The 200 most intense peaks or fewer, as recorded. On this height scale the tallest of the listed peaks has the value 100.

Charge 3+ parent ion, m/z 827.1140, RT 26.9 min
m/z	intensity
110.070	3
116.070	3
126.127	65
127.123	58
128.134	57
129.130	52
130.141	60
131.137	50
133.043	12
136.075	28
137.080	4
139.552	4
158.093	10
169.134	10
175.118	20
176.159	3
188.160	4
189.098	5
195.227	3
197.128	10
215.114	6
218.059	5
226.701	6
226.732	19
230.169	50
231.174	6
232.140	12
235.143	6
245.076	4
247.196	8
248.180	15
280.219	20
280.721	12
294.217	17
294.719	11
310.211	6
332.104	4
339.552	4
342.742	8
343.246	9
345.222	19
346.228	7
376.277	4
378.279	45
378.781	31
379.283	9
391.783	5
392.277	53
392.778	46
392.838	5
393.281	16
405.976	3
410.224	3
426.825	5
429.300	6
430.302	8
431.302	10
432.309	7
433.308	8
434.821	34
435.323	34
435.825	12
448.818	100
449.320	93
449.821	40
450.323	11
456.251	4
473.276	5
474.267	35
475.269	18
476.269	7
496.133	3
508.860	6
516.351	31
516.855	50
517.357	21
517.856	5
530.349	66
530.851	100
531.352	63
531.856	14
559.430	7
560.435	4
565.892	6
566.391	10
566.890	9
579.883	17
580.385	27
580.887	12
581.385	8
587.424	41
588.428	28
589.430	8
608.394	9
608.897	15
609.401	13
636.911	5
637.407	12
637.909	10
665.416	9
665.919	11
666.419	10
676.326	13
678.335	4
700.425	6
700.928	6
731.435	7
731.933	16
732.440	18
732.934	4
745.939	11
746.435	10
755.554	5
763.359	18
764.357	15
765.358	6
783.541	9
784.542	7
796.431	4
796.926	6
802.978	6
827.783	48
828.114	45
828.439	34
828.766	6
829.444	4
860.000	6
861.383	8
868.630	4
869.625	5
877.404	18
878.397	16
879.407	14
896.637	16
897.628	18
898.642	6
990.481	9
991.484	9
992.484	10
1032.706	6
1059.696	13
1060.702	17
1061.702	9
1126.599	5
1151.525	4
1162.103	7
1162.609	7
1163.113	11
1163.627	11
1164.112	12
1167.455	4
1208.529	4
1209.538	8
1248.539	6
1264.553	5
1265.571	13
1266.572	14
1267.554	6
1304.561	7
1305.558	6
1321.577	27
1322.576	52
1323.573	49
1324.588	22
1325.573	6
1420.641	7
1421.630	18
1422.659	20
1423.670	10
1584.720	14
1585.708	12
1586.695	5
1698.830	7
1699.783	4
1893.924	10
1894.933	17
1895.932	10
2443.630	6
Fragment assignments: 175.118 -> y1 +R, 232.140 -> y2 +G, 345.222 -> y3 +L, 474.267 -> y4 +E, 676.326 -> y6 +SD, 763.359 -> y7 +S, 877.404 -> y8 +N, 990.481 -> y9 +L, 1264.553 -> y12 +GGC(cam), 1321.577 -> y13 +G, 1420.641 -> y14 +V, 587.424 -> b1 +(tmt)-K(tmt), 294.217 -> b1^2, 342.742 -> b2^2 +P, 783.541 -> b3 +V, 392.277 -> b3^2, 896.637 -> b4 +L, 448.818 -> b4^2, 1059.696 -> b5 +Y, 530.349 -> b5^2, 579.883 -> b6^2 +V, 608.394 -> b7^2 +G, 636.911 -> b8^2 +G, 665.416 -> b9^2 +G, 158.093 -> y1-17, 215.114 -> y2-17, 456.251 -> y4-18, 1304.561 -> y13-17, 559.430 -> a1, 755.554 -> a3, 868.630 -> a4, 310.211 -> internal PVL, 332.104 -> internal SDE, 473.276 -> internal PVLY, 133.043 -> immonium C(cam), 136.075 -> immonium Y, 230.169 -> tag ion, 126.127 -> reporter, 127.123 -> reporter, 128.134 -> reporter, 129.130 -> reporter, 130.141 -> reporter, 131.137 -> reporter, 137.080 -> immonium Y isotope, 231.174 -> tag ion isotope, 294.719 -> b1^2 isotope, 346.228 -> y3 isotope, 392.778 -> b3^2 isotope, 393.281 -> b3^2 2nd isotope, 449.320 -> b4^2 isotope, 449.821 -> b4^2 2nd isotope, 450.323 -> b4^2 3rd isotope, 475.269 -> y4 isotope, 476.269 -> y4 2nd isotope, 560.435 -> a1 isotope, 588.428 -> b1 isotope, 589.430 -> b1 2nd isotope, 665.919 -> b9^2 isotope, 666.419 -> b9^2 2nd isotope, 764.357 -> y7 isotope, 765.358 -> y7 2nd isotope, 784.542 -> b3 isotope, 878.397 -> y8 isotope, 879.407 -> y8 2nd isotope, 897.628 -> b4 isotope, 898.642 -> b4 2nd isotope, 991.484 -> y9 isotope, 992.484 -> y9 2nd isotope, 1305.558 -> y13-17 isotope
Proposed sequence: (tmt)-K(tmt)PVLYVGGGC(cam)LNSSDELGR
Confidence: 99%
Modified residues: a TMT 6/10/11-plex tag on the N-terminus, a TMT 6/10/11-plex tag on K1 and carbamidomethylation on C10
Precursor error: -4.2 ppm
Share of listed intensity explained: 50%
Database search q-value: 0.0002
Observed mass: 2478.320 Da

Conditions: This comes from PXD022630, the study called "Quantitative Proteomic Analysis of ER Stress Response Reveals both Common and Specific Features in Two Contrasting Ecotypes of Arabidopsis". The sample was obtained from Arabidopsis thaliana. The sample: material: whole seedlings. The protease used was trypsin. Peptides were fragmented with HCD and the spectra were recorded on Q Exactive.